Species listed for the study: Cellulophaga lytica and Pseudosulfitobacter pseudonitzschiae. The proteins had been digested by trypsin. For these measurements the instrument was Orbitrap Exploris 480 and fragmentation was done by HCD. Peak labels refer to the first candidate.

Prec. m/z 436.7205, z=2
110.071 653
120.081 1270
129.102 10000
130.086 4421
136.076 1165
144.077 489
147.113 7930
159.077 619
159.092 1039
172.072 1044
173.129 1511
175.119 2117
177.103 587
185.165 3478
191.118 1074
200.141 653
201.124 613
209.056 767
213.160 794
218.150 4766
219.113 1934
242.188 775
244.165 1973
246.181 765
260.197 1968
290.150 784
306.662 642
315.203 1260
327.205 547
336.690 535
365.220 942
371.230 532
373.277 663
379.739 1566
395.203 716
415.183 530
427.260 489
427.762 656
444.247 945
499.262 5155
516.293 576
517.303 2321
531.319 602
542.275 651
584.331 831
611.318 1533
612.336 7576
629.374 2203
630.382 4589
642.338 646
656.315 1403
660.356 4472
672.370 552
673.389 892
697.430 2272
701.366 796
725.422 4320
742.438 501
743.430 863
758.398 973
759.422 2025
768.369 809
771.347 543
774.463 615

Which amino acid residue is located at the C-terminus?
The residue is lysine (K).

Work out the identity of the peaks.
y1-H2O+	129.10
y1+	147.11
y1-NH3+	130.09
y2+	244.17
y3+	315.20
b2+	172.07
immonium W	159.09
y4+	444.25
y6+	701.37
y5-H2O++	306.66
a2+	144.08

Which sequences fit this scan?
NGAWEAPK
Estimated confidence: high, 90%
Other possibilities: none in contention